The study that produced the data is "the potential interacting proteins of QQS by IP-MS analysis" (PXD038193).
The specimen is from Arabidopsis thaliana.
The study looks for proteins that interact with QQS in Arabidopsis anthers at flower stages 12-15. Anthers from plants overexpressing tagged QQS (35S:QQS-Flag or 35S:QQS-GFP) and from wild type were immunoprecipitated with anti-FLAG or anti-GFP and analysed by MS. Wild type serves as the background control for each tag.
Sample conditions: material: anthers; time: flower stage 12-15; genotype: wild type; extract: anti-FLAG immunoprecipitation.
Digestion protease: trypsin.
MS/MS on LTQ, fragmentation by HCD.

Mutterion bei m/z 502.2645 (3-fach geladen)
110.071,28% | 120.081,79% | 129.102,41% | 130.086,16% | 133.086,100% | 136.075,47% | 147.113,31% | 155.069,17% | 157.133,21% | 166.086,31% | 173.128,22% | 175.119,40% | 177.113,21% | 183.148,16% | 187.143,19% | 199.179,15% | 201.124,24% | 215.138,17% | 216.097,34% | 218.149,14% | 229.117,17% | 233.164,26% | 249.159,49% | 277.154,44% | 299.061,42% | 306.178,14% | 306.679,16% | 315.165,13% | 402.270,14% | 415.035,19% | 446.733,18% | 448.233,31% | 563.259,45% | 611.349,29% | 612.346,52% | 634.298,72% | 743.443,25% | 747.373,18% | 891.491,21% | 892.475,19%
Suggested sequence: TNVAGTLTLADIC(cam)R, probability 99%
PTMs: carbamidomethylation on C13 | Molecular formula: C62H109N19O22S | Precursor mass error: +0.1 ppm | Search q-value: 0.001 | Neutral mass: 1503.772 Da | Stretches of unproven order: T1-N2, A4-T8, I12-C13
Explained peaks:
  175.119 y1
  216.097 b2
  315.165 b3
  448.233 y3
  563.259 y4
  634.298 y5
  747.373 y6